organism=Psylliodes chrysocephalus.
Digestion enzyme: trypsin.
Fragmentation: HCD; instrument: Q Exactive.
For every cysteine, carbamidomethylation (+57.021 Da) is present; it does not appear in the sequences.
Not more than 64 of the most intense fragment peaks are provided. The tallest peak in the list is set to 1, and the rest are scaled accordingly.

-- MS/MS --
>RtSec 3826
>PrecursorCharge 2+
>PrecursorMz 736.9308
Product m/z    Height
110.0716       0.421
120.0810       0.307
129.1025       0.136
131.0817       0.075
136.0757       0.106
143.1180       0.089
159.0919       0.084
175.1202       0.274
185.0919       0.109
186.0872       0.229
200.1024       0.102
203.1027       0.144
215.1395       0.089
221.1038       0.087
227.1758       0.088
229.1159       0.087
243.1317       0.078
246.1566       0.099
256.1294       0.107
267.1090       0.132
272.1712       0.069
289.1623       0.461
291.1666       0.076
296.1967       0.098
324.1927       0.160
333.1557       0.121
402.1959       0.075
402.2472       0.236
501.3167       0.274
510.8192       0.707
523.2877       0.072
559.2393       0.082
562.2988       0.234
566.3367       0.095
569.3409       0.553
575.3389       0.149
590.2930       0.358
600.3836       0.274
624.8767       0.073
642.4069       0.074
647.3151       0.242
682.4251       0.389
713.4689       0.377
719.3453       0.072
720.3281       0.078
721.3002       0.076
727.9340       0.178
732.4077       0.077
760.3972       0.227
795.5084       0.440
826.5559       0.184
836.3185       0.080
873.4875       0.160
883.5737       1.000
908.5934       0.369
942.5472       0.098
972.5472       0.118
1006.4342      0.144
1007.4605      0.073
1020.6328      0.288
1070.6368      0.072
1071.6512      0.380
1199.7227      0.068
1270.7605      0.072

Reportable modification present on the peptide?
Yes. Modification(s): cyclisation to pyroglutamate on the N-terminus.

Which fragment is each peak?
imm H at 110.0716, y1 at 175.1202, int(LL) at 227.1758, y2 at 246.1566, int(EH) at 267.1090, a3 at 296.1967, b3 at 324.1927, y4 at 402.2472, y5 at 501.3167, y10^2+ at 510.8192, a5 at 562.2988, y11-H2O^2+ at 566.3367, y11^2+ at 575.3389, b5 at 590.2930, y6 at 600.3836, y12^2+ at 624.8767, b6 at 647.3151, y7 at 713.4689, parent-H2O^2+ at 727.9340, a7 at 732.4077, b7 at 760.3972, y8 at 826.5559, b8 at 873.4875, y9 at 883.5737, b9 at 972.5472, y10 at 1020.6328

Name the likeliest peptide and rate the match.
[Gln->pyro-Glu]-QLVEHGLLVVGVAR
Match probability: 99%
Lower-ranked matches: none close

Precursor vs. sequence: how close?
Theoretical m/z = 736.9328, thus error = -2.7 ppm.

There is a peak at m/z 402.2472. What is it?
At m/z 402.2472 the ion is y4, which denotes the last 4 residues (GVAR), charge 1+.